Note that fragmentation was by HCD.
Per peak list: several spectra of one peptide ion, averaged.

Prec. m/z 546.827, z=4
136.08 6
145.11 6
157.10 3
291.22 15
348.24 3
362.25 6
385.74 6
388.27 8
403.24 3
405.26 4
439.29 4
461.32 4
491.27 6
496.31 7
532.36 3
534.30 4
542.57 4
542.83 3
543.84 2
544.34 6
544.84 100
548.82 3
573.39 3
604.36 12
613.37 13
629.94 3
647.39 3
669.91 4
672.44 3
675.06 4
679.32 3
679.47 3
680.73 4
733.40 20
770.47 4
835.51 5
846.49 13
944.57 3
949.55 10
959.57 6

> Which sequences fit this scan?
(+144.10)-QFALEILHPNK(+144.10)GSVAK(+144.10), probability 0.99

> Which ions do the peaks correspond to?
y1 = 291.22; y2 = 362.25; y3 = 461.32; y6^2 = 439.29; y7^2 = 496.31; y8^2 = 544.84; y9^2 = 613.37; y10^2 = 669.91; b3 = 491.27; b4 = 604.36; b5 = 733.40; b6 = 846.49; b7 = 959.57; b8^2 = 548.82; prec-NH3^4 = 542.57; whole tag = 145.11; prec-NH3^4 13C = 542.83

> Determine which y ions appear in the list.
y1, y2, y3, y6, y7, y8, y9 and y10.

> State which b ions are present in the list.
b3, b4, b5, b6, b7 and b8.